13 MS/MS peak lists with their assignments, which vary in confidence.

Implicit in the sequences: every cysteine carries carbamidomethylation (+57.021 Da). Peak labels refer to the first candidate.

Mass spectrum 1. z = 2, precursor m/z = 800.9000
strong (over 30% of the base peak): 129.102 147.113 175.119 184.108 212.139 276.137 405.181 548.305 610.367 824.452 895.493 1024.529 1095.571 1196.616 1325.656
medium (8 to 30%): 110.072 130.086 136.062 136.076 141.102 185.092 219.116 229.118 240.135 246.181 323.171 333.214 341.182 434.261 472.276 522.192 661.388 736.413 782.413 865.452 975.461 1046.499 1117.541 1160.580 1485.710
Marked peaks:
129.102,y1-H2O
130.086,y1-NH3
136.076,Imm-Y
147.113,y1
212.139,b2-CH4SO
246.181,y2
276.137,b2
333.214,y3
341.182,b3-CH4SO
405.181,b3
434.261,y4
548.305,y5
661.388,y6
824.452,y7
895.493,y8
1024.529,y9
1095.571,y10
1196.616,y11
1325.656,y12
Peptide: M[Oxidation]KETAEAYLNTSVK
Reliability: confident
Not ruled out: -
Chemical formula: C68H113N17O25S | Calculated mass: 1599.7814 Da | Mass error: +2.5 ppm | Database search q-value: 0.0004

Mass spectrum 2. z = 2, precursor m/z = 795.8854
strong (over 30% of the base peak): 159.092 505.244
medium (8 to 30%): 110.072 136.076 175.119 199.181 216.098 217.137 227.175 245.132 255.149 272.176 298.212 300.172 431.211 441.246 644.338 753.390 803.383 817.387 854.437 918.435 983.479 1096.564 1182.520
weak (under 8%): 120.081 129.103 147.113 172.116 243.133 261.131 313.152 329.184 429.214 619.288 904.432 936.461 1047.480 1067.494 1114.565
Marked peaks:
129.103,y1-H2O
147.113,y1
159.092,Imm-W
216.098,internal-TN
217.137,a2
243.133,internal-LE
245.132,b2
272.176,internal-LW-CO
300.172,internal-LW
313.152,internal-PTN
429.214,internal-WLE
431.211,b3
441.246,y4-CH4SO
505.244,y4
619.288,y5
753.390,y7-CH4SO
817.387,y7
854.437,y8-CH4SO
918.435,y8
983.479,y9-CH4SO
1047.480,y9
1096.564,y10-CH4SO
Peptide: MLWLETPTNPNM[Oxidation]K
Reliability: confident
Not ruled out: -
Chemical formula: C70H111N17O21S2 | Calculated mass: 1589.7582 Da | Mass error: -1.2 ppm | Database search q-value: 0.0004

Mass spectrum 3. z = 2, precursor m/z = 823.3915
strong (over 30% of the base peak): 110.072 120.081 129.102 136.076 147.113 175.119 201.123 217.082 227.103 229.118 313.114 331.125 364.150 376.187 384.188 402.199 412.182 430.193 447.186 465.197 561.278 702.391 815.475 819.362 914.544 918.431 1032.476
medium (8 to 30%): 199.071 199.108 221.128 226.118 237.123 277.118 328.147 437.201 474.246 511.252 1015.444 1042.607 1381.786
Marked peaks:
110.072,Imm-H
136.076,Imm-Y
175.119,y1
Peptide: [Gln->pyro-Glu]-QCIPQYVIGHYER
Reliability: tentative
Not ruled out: KLHSSLCDNENATR at M+1 [doubtful]
Another sequence also explains some of the peaks.

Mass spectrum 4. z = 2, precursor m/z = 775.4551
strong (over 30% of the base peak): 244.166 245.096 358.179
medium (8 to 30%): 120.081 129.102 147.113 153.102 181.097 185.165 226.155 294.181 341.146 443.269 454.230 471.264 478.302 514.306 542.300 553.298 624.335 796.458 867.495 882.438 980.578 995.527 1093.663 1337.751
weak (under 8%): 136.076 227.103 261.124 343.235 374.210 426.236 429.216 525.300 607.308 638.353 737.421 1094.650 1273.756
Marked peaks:
129.102,y1-H2O
147.113,y1
185.165,a2
226.155,y2-H2O
244.166,y2
341.146,internal-PEN
343.235,y3
358.179,internal-PM[Oxidation]L
374.210,internal-M[Oxidation]LL
454.230,internal-PENL
471.264,internal-PM[Oxidation]LL
542.300,internal-PM[Oxidation]LLA
553.298,internal-PENLV
796.458,y7
867.495,y8
980.578,y9
1093.663,y10
1273.756,y12-CH4SO
1337.751,y12
Peptide: LVPM[Oxidation]LLAPENLVPK
Reliability: confident
Not ruled out: -
Chemical formula: C72H124N16O19S | Calculated mass: 1548.8949 Da | Mass error: +0.5 ppm | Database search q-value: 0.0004

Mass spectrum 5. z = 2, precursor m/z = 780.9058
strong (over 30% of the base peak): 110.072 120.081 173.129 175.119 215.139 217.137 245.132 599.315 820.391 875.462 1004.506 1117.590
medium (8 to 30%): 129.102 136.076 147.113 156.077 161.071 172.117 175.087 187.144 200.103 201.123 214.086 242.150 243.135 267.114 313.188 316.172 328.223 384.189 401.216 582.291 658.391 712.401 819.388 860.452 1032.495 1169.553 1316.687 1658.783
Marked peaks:
136.076,Imm-Y
175.119,y1
200.103,internal-AQ
215.139,internal-LE-CO
217.137,a2
242.150,internal-QL
243.135,internal-LE
245.132,b2
313.188,internal-IAQ
316.172,b3
384.189,y3-NH3
401.216,y3
582.291,y5-NH3
599.315,y5
712.401,y6
875.462,y7
1004.506,y8
1117.590,y9
1316.687,y11
Peptide: MIAQLEYIPTPER
Reliability: confident
Not ruled out: -
Chemical formula: C70H113N17O21S | Calculated mass: 1559.8018 Da | Mass error: -3.0 ppm | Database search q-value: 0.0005

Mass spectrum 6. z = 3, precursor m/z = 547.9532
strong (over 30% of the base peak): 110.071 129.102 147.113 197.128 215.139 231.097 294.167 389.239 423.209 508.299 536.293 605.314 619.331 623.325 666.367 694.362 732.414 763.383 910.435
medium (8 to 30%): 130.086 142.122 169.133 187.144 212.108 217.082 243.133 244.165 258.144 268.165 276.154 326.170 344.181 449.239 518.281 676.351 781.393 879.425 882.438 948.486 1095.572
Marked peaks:
110.071,Imm-H
129.102,y1-H2O
130.086,y1-NH3
147.113,y1
187.144,internal-IT-CO
197.128,internal-IT-H2O
212.108,b3 2+
215.139,internal-IT
217.082,internal-SE
231.097,internal-TE
243.133,internal-EL
258.144,y2-H2O
276.154,y2
294.167,b2
326.170,internal-EIT-H2O
344.181,internal-EIT
389.239,y3
423.209,b3
508.299,a4
518.281,y4
536.293,b4
605.314,b5-H2O
619.331,y5
623.325,b5
666.367,a6
676.351,b6-H2O
694.362,b6
732.414,y6
763.383,b7-H2O
781.393,b7
882.438,a8
910.435,b8
948.486,y8
Peptide: RHELSASEITELEK
Reliability: confident
Not ruled out: -
Chemical formula: C69H116N20O26 | Calculated mass: 1640.8370 Da | Mass error: +0.5 ppm | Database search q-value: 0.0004

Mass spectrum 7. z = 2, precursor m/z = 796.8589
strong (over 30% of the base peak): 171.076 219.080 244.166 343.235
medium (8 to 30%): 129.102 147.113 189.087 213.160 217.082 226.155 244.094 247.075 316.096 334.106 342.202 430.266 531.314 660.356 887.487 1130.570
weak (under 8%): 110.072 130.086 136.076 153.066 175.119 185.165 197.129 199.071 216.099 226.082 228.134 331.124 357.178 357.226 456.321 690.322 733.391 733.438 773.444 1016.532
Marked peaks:
129.102,y1-H2O
130.086,y1-NH3
147.113,y1
171.076,internal-TS-H2O
189.087,internal-TS
197.129,internal-VP
199.071,internal-SE-H2O
216.099,internal-EN-CO
217.082,internal-SE
219.080,a2
226.082,internal-EN-H2O
226.155,y2-H2O
228.134,internal-NL
244.094,internal-EN
244.166,y2
247.075,b2
316.096,b3-H2O
331.124,internal-SEN
334.106,b3
343.235,y3
357.178,internal-ENL
430.266,y4
531.314,y5
660.356,y6
773.444,y7
887.487,y8
1016.532,y9
1130.570,y10
Peptide: DMSENENLETSVPK
Reliability: confident
Not ruled out: -
Chemical formula: C64H105N17O28S | Calculated mass: 1591.7036 Da | Mass error: -0.2 ppm | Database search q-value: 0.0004

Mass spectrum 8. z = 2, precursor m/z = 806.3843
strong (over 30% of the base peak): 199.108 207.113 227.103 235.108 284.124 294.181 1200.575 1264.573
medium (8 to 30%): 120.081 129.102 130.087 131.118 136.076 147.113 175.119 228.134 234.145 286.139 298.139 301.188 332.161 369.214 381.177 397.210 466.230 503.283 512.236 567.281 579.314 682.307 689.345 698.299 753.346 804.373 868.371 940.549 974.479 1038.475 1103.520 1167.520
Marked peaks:
129.102,y1-H2O
130.087,y1-NH3
136.076,Imm-Y
147.113,y1
199.108,internal-PE-CO
207.113,a2
227.103,internal-PE
234.145,y2
235.108,b2
284.124,internal-PEG
286.139,internal-GID
381.177,y3
397.210,internal-LPEG
503.283,y5-CH4SO
512.236,internal-PEGID
567.281,y5
682.307,y6
689.345,y7-CH4SO
753.346,y7
804.373,y8-CH4SO
868.371,y8
974.479,y10-CH4SO
1038.475,y10
1103.520,y11-CH4SO
1167.520,y11
1200.575,y12-CH4SO
1264.573,y12
Peptide: YALPEGIDADSVM[Oxidation]SK
Reliability: confident
Not ruled out: -
Chemical formula: C69H110N16O26S | Calculated mass: 1610.7498 Da | Mass error: +2.6 ppm | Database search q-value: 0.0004

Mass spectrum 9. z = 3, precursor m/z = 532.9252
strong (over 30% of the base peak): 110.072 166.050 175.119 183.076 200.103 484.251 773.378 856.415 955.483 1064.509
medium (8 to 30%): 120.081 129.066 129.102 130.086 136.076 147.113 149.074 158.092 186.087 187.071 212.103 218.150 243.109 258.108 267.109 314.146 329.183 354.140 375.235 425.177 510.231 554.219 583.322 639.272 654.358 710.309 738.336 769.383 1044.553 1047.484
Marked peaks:
110.072,Imm-H
129.102,y1-H2O
130.086,y1-NH3
147.113,y1
183.076,b2-NH3
200.103,b2
218.150,y2
243.109,internal-GAN
314.146,internal-GANA
329.183,y3-H2O
354.140,b4-H2O
425.177,b5-H2O
484.251,y4
583.322,y5
654.358,y6
710.309,b8-NH3
Peptide: AQDGANAVSEAVHEAK
Reliability: fairly confident
Not ruled out: -
Chemical formula: C65H105N21O26 | Calculated mass: 1595.7540 Da | Mass error: -0.1 ppm | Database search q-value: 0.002

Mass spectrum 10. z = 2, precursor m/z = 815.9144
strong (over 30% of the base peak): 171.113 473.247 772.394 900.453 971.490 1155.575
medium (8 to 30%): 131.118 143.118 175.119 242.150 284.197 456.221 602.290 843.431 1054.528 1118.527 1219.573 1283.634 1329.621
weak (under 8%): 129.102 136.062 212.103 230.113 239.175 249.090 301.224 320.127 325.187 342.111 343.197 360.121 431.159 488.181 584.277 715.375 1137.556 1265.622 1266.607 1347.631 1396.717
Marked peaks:
143.118,a2
171.113,b2
175.119,y1
212.103,internal-QT-H2O
230.113,internal-QT
242.150,internal-LQ
249.090,internal-TM[Oxidation]
284.197,b3
320.127,internal-TM[Oxidation]A
325.187,internal-LQT-H2O
343.197,internal-LQT
456.221,y4-NH3
473.247,y4
584.277,y5-H2O
602.290,y5
715.375,y6
772.394,y7
843.431,y8
900.453,y9
971.490,y10
1054.528,y11-CH4SO
1118.527,y11
1155.575,y12-CH4SO
1219.573,y12
1283.634,y13-CH4SO
1329.621,y13-H2O
1347.631,y13
1396.717,y14-CH4SO
Peptide: AVLQTM[Oxidation]AGAGLEPSNR
Reliability: confident
Not ruled out: -
Chemical formula: C67H115N21O24S | Calculated mass: 1629.8145 Da | Mass error: -0.1 ppm | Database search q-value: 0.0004

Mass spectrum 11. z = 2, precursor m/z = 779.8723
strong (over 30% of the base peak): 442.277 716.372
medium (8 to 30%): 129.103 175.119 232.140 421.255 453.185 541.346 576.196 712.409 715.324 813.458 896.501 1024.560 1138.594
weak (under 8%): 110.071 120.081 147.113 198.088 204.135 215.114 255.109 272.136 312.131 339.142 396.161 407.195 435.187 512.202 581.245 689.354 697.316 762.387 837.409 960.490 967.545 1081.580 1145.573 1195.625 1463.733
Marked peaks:
175.119,y1
215.114,y2-NH3
232.140,y2
339.142,b6-H2O
396.161,b7-H2O
442.277,y4
453.185,b8-H2O
541.346,y5
581.245,b10-H2O
712.409,y7
813.458,y8
960.490,y9
1024.560,y11-CH4SO
1081.580,y12-CH4SO
1138.594,y13-CH4SO
1145.573,y12
1195.625,y14-CH4SO
Peptide: GAGGGGGGGAM[Oxidation]TGNVPIGR
Reliability: fairly confident
Not ruled out: -
Chemical formula: C61H103N23O23S | Calculated mass: 1557.7318 Da | Mass error: -1.1 ppm | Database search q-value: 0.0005

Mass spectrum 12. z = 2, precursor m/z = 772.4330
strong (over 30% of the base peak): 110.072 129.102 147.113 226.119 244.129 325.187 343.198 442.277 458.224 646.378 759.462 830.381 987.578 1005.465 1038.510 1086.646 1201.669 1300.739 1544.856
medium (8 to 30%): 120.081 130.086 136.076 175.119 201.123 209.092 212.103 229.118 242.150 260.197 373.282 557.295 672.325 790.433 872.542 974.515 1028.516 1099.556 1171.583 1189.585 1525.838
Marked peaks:
129.102,y1-H2O
130.086,y1-NH3
147.113,y1
201.123,internal-DI-CO
226.119,b2-H2O
229.118,internal-DI
244.129,b2
260.197,y2
325.187,b3-H2O
343.198,b3
373.282,y3
458.224,b4
557.295,b5
646.378,y6
672.325,b6
759.462,y7
872.542,y8
987.578,y9
1086.646,y10
1171.583,b11
1201.669,y11
1300.739,y12
Peptide: DKVDVDIITGDILK
Reliability: confident
Not ruled out: -
Chemical formula: C68H118N16O24 | Calculated mass: 1542.8505 Da | Mass error: +0.6 ppm | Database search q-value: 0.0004

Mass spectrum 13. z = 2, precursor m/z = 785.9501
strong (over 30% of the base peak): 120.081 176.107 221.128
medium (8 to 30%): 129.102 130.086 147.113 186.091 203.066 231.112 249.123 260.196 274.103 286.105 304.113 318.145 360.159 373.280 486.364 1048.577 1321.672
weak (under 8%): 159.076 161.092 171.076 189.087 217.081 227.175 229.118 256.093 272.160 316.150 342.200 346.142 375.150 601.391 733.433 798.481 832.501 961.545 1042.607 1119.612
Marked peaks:
129.102,y1-H2O
130.086,y1-NH3
147.113,y1
260.196,y2
373.280,y3
486.364,y4
601.391,y5
Peptide: AVMLEQNLADLILK
Reliability: fairly confident
Not ruled out: -
Chemical formula: C70H123N17O21S | Calculated mass: 1569.8800 Da | Mass error: +3.6 ppm

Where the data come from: The study's record names Spodoptera frugiperda and Trichoplusia ni. Proteins were subjected to digestion with trypsin. The peak lists were processed by MaxQuant, which moves fragments of known charge to their 1+ m/z.